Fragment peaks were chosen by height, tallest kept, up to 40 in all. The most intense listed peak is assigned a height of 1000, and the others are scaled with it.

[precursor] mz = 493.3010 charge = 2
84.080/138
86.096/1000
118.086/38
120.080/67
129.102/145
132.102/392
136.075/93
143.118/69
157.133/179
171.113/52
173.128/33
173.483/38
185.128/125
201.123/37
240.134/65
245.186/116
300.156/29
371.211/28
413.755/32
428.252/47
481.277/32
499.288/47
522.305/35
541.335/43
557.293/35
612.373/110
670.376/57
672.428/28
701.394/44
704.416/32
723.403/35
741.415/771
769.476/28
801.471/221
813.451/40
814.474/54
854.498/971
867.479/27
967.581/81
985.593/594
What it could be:
- ALEKGIEIL, 0.99
Molecular formula: C45H80N10O14; Theoretical neutral mass: 984.5855 Da; Matched intensity: 83%; Cleavages seen: 6 of 8; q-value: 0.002; From protein: T-complex protein 1 subunit delta (CCT4, P50991); Location: 140-148; Measured neutral mass: 984.587 Da
Peaks accounted for:
84.080,imm(K-NH3)
86.096,imm(L/I)
132.102,y1
143.118,GI-CO internal
157.133,a2
171.113,GI internal
185.128,b2
245.186,y2
300.156,GIE internal
371.211,b7^2+
428.252,LEKG internal
481.277,b5-H2O
499.288,b5
612.373,b6
672.428,y6
723.403,b7-H2O
741.415,b7
801.471,y7
854.498,b8
985.593,prec

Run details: This sample is of Homo sapiens origin. The sample: run type: fraction series; strain: SK-N-MC expressing HLA-A*02:01; material: cells; health: Ewing sarcoma; treatment: untreated; extract: HLA class I peptides (bb7.2 immunoprecipitation); fraction: 4. There was no protease digestion in this experiment. Data were collected on Orbitrap Fusion.